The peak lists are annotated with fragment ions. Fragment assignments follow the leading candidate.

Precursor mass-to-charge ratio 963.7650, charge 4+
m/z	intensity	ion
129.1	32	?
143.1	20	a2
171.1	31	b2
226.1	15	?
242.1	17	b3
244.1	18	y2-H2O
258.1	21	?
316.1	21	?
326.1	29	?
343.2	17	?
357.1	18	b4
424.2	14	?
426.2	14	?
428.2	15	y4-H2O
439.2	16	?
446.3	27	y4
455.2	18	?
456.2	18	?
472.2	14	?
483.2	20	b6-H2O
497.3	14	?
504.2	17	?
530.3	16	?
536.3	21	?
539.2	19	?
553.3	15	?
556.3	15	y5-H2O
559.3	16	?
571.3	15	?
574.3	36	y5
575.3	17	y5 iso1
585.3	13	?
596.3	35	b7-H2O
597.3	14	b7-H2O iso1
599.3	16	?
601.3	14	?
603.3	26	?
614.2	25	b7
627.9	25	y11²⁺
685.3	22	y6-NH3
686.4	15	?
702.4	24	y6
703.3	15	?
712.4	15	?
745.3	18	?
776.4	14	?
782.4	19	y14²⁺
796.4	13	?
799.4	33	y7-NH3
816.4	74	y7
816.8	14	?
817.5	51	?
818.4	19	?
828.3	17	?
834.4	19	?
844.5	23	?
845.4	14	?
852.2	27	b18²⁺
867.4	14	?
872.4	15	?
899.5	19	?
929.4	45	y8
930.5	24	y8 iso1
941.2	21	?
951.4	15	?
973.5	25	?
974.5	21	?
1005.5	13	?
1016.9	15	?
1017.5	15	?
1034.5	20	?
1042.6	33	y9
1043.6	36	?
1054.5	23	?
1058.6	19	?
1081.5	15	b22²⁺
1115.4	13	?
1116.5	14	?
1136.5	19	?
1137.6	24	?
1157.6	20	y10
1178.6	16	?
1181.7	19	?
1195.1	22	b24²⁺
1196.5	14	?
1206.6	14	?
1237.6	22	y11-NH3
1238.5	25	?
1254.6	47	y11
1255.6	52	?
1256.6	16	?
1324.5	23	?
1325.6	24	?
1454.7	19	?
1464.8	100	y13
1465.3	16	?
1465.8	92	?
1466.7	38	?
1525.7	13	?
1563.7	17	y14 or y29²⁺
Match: VAADGSIIGYKPISSTAADEVDKVPLPDLLNQQALSR
P(correct): 99%
Modifications: none | Formula: C169H279N45O57 | Calculated mass: 3851.0316 Da | Explained intensity: 39% | Bonds covered: 16 of 36 | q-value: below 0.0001 | Source protein: DUF4335 domain-containing protein (Tery_0310, Q119N7) | Protein positions: 302-338 | Neutral mass: 3851.031 Da | Residues the ladder does not order: V1-A2, G5-I7, I8-A18, D19-D22, P25-L26, A34-R37

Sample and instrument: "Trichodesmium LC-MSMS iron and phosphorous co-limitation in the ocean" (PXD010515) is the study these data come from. Species: Trichodesmium erythraeum IMS101. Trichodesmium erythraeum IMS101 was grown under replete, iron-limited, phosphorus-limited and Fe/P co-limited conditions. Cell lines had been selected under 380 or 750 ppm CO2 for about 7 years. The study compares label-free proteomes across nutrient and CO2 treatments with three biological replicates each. Sample conditions: strain: IMS101. Digestion was done with trypsin. The instrument was Orbitrap Fusion. Expect fragment mass errors of up to 0.5 m/z.